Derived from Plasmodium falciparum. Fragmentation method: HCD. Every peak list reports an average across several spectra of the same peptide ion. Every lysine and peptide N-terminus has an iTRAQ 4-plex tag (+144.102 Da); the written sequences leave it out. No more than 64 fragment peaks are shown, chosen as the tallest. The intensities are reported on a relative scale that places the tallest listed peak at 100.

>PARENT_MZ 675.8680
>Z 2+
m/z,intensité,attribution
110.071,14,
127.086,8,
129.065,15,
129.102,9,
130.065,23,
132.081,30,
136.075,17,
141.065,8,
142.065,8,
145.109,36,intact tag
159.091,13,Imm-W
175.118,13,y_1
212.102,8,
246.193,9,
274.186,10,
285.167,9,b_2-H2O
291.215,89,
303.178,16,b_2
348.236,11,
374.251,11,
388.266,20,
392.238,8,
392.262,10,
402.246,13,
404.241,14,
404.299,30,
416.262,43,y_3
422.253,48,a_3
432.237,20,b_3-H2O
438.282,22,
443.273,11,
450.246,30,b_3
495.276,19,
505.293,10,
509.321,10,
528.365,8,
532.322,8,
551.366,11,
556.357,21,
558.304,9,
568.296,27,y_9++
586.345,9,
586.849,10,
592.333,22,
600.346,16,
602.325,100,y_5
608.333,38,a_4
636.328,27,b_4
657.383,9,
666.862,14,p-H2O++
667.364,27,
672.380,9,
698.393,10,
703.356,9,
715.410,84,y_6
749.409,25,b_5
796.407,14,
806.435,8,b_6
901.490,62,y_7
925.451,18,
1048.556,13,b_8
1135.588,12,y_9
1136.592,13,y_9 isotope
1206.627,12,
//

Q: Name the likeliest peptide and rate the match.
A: ASFWLGELQR
Confidence in the match: 99%
Close rivals: nothing close

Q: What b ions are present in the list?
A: b2, b3, b4, b5, b6 and b8.

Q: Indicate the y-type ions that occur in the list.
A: y1, y3, y5, y6, y7 and y9.